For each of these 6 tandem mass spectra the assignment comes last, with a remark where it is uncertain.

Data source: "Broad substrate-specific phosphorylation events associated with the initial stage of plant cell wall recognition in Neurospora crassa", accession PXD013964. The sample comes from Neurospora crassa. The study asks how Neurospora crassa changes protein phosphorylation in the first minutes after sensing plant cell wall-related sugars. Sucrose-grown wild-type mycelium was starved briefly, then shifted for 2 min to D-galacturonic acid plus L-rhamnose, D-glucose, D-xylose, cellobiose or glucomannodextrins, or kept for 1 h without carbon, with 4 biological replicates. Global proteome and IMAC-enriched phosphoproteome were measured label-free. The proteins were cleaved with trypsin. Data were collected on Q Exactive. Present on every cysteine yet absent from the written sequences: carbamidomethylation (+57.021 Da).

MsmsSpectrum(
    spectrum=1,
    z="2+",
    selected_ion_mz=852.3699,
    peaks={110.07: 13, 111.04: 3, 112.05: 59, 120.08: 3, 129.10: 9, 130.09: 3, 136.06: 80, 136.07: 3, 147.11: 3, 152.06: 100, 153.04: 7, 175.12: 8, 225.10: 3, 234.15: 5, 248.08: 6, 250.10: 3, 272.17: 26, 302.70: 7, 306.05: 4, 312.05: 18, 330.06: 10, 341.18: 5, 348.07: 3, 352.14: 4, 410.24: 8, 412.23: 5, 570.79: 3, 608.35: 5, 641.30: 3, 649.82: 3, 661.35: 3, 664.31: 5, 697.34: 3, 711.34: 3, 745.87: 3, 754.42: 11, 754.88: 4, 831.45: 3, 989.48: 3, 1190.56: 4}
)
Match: DPSPS[Phospho]HDINPSTAASK
Estimated probability: 45%
Lower-ranked matches: DPS[Phospho]PSHDINPSTAASK, 40%
Localization is not certain.
Peak annotations for the leading candidate: y1 at 147.11, y2 at 234.15, y7 at 661.35, y11++ at 570.79, y1-H2O at 129.10, y1-NH3 at 130.09, y14-H3PO4++ at 697.34, y15-H3PO4++ at 745.87, Imm-H at 110.07

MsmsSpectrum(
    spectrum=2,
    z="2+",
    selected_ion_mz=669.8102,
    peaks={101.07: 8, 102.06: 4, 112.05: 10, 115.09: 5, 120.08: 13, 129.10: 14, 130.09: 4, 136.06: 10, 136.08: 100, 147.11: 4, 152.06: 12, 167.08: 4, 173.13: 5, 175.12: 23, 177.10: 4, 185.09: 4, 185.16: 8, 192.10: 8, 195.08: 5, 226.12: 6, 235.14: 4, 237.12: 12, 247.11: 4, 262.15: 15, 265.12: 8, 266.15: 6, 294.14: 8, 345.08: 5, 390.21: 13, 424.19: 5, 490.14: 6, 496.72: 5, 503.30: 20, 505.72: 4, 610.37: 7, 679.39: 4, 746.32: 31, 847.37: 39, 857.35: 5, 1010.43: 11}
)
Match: QTVYTY[Phospho]IQSR
Estimated probability: 98%
Matched intensity: 66%
Peak annotations: y1 at 175.12, y2 at 262.15, y3 at 390.21, y4 at 503.30, y5 at 746.32, y6 at 847.37, y6++ at 424.19, y7 at 1010.43, y7++ at 505.72, y7-H2O++ at 496.72, a1 at 101.07, int YT-CO at 237.12, int YT-H2O at 247.11, int YT at 265.12, int TY[Phospho] at 345.08, Imm-Y at 136.08

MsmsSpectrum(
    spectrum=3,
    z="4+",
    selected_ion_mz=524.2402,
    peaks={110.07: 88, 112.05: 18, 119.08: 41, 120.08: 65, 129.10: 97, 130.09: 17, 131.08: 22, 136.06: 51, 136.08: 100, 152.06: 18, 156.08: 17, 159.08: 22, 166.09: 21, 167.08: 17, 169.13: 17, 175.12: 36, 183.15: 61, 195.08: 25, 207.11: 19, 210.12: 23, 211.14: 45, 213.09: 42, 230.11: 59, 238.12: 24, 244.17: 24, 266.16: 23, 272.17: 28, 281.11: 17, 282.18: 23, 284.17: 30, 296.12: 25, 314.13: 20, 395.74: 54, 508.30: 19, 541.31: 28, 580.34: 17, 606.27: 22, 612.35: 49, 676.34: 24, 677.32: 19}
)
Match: TQIKDSDS[Phospho]DPDTVASGLHK
Estimated probability: 30%
Lower-ranked matches: TQIKDS[Phospho]DSDPDTVASGLHK, 20%; TQIKDSDSDPDT[Phospho]VASGLHK, 5%
Localization is not certain.
Peak annotations for the leading candidate: y2 at 284.17, y5 at 541.31, y6 at 612.35, b2 at 230.11, y1-H2O at 129.10, y1-NH3 at 130.09, y2-H2O at 266.16, b2-NH3 at 213.09, int PDT-H2O at 296.12, int PDT at 314.13, Imm-H at 110.07

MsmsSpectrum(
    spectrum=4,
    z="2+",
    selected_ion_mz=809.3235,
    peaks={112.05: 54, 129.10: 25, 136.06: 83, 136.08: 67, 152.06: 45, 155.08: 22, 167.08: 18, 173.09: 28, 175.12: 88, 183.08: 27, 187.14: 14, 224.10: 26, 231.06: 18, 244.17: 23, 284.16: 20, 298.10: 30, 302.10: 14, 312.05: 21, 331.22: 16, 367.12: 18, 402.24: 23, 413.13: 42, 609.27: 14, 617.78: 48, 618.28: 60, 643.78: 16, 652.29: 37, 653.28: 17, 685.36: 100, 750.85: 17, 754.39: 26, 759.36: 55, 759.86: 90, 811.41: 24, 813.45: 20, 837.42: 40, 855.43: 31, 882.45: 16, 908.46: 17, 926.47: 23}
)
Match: EADDYATS[Phospho]PGENIR
Estimated probability: 85%
Lower-ranked matches: EADDYAT[Phospho]SPGENIR, 5%
Localization is not certain.
Matched intensity: 36%
Peak annotations for the leading candidate: y1 at 175.12, y3 at 402.24, y6 at 685.36, y7-H3PO4 at 754.39, y8-H3PO4 at 855.43, y9-H3PO4 at 926.47, b2-H2O at 183.08, b3-H2O at 298.10, b4-H2O at 413.13, a2 at 173.09, int ADD at 302.10, Imm-Y at 136.08

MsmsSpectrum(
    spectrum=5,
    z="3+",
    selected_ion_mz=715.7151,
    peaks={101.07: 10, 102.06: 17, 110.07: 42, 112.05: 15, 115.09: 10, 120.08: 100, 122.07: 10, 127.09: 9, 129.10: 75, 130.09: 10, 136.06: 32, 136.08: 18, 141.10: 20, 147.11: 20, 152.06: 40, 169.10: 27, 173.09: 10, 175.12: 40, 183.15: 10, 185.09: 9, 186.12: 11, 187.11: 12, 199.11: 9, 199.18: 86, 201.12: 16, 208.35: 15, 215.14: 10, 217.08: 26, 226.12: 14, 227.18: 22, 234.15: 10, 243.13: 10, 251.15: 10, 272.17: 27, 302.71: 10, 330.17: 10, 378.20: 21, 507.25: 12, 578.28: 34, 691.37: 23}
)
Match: LISELEGKDLNELIAEGSSK
Estimated probability: 90%
Matched intensity: 37%
Peak annotations: y1 at 147.11, y2 at 234.15, y4 at 378.20, y5 at 507.25, y6 at 578.28, y7 at 691.37, b2 at 227.18, y1-H2O at 129.10, y1-NH3 at 130.09, a2 at 199.18, int ISE at 330.17, Imm-E at 102.06

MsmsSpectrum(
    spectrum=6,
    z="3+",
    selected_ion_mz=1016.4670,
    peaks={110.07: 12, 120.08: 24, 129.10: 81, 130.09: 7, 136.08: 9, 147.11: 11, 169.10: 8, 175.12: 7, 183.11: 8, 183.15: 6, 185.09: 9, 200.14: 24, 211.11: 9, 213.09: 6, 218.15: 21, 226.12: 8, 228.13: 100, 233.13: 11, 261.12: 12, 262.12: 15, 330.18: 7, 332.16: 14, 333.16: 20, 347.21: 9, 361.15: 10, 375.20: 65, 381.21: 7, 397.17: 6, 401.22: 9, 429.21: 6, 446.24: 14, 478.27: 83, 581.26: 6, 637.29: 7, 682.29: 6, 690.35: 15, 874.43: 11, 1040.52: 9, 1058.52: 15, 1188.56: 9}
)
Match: INFAKPPSASNT[Phospho]PGHDGAFPSPSPDPYAK
Estimated probability: 50%
Lower-ranked matches: INFAKPPS[Phospho]ASNTPGHDGAFPSPSPDPYAK, 20%; INFAKPPSAS[Phospho]NTPGHDGAFPSPSPDPYAK, 15%; INFAKPPSASNTPGHDGAFPS[Phospho]PSPDPYAK, 5%
Localization is not certain.
Peak annotations for the leading candidate: y1 at 147.11, y2 at 218.15, y3 at 381.21, y4 at 478.27, y6 at 690.35, y8 at 874.43, y10 at 1058.52, b2 at 228.13, b3 at 375.20, b4 at 446.24, y1-H2O at 129.10, y1-NH3 at 130.09, y10-H2O at 1040.52, y11-NH3 at 1188.56, b2-NH3 at 211.11, b4-NH3 at 429.21, a2 at 200.14, a3 at 347.21, int PS at 185.09, int PD at 213.09, int PY-CO at 233.13, int PY at 261.12, int NF at 262.12, int FPS at 332.16, int NFA at 333.16, int PSPSPD at 581.26, Imm-H at 110.07, Imm-F at 120.08, Imm-Y at 136.08